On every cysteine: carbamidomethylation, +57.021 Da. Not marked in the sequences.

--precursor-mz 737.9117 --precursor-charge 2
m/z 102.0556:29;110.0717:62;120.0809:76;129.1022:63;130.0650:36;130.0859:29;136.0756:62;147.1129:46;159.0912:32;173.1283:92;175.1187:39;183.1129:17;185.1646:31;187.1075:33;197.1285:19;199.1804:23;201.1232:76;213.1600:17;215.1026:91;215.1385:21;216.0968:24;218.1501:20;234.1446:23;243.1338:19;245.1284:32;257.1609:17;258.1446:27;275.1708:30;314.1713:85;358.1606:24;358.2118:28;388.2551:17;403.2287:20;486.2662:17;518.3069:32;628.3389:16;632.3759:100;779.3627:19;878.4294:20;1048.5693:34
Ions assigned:
- 102.0556: Imm-E
- 120.0809: Imm-F
- 129.1022: y1-H2O
- 130.0859: y1-NH3
- 147.1129: y1
- 173.1283: internal LS-CO
- 183.1129: internal LS-H2O
- 185.1646: internal VL-CO
- 187.1075: a2
- 201.1232: internal LS
- 213.1600: internal VL
- 215.1026: b2
- 245.1284: internal PF
- 257.1609: y2-H2O
- 258.1446: y2-NH3
- 275.1708: y2
- 314.1713: b3
- 358.2118: internal LPF
- 388.2551: y3
- 632.3759: y5
- 1048.5693: y9
Ranking:
- VDVLSESLPFIQK, probability 99%
PTMs: none; Calculated monoisotopic mass: 1473.8079 Da; Mass error: +0.6 ppm; Matched intensity: 65%; Bonds covered: 7 of 12; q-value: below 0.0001; Residues the ladder does not order: V1-D2, S5-L8, P9-F10

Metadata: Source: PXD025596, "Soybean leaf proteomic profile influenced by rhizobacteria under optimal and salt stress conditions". Species sampled: Glycine max. Experimental condition: material: leaf; setting: growth chamber, vermiculite; time: 28 days after planting. Proteins were proteolysed with trypsin. Note that the instrument was Q Exactive HF.